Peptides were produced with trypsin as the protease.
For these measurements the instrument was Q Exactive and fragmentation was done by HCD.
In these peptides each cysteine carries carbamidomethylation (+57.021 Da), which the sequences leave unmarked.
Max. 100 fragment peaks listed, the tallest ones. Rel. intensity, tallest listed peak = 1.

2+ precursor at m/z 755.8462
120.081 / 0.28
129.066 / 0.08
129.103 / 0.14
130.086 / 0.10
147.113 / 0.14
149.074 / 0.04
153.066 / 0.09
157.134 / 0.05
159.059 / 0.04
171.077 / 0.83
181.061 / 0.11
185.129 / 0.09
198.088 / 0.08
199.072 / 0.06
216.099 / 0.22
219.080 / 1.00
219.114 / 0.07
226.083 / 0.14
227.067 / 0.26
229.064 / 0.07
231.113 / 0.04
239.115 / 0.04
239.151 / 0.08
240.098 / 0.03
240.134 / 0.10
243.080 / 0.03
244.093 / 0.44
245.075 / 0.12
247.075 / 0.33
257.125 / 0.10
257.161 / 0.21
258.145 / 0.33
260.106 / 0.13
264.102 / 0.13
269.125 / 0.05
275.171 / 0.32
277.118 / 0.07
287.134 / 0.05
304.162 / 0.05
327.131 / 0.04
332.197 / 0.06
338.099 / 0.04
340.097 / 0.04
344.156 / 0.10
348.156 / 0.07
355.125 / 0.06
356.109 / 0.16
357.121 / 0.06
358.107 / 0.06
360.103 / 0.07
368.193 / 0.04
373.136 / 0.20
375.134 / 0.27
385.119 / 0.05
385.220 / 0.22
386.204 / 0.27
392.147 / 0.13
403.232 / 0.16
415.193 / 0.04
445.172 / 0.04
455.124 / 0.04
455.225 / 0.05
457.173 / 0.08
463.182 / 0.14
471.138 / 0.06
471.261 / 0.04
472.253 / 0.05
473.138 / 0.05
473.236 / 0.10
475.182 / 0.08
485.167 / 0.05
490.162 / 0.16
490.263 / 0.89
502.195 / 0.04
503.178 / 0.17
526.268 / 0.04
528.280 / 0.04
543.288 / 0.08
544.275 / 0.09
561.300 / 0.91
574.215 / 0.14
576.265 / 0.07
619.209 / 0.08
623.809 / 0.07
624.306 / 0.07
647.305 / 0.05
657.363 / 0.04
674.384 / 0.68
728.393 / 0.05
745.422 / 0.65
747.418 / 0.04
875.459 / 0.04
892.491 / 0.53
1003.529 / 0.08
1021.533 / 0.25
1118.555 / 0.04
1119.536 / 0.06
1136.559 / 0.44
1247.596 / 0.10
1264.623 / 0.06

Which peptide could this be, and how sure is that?
DMQDEFALASQQK
Probability: 99%

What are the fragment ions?
  147.113 y1
  275.171 y2
  403.232 y3
  490.263 y4
  561.300 y5
  674.384 y6
  745.422 y7
  892.491 y8
  1021.533 y9
  1136.559 y10
  1264.623 y11
  247.075 b2
  375.134 b3
  490.162 b4
  619.209 b5
  129.103 y1-H2O
  130.086 y1-NH3
  257.161 y2-H2O
  258.145 y2-NH3
  385.220 y3-H2O
  386.204 y3-NH3
  472.253 y4-H2O
  473.236 y4-NH3
  543.288 y5-H2O
  544.275 y5-NH3
  657.363 y6-NH3
  728.393 y7-NH3
  875.459 y8-NH3
  1003.529 y9-H2O
  1118.555 y10-H2O
  1119.536 y10-NH3
  1247.596 y11-NH3
  623.809 y11-H2O^2
  624.306 y11-NH3^2
  229.064 b2-H2O
  357.121 b3-H2O
  358.107 b3-NH3
  473.138 b4-NH3
  219.080 a2
  157.134 internal AL-CO
  185.129 internal AL
  198.088 internal SQ-H2O
  216.099 internal SQ
  219.114 internal FA
  227.067 internal DE-H2O
  244.093 internal QD
  245.075 internal DE
  257.125 internal QQ
  260.106 internal MQ
  269.125 internal ASQ-H2O
  277.118 internal EF
  287.134 internal ASQ
  332.197 internal FAL
  344.156 internal SQQ
  348.156 internal EFA
  355.125 internal QDE-H2O
  373.136 internal QDE
  392.147 internal DEF
  415.193 internal ASQQ
  463.182 internal DEFA
  120.081 F immonium

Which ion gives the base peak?
mz=219.080; ion=a2; description=the first 2 residues (DM), charge 1+, minus CO

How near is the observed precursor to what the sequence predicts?
We calculate m/z 755.8458, so the error is +0.6 ppm.

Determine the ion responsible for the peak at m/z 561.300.
mz=561.300; ion=y5; description=the last 5 residues (ASQQK), charge 1+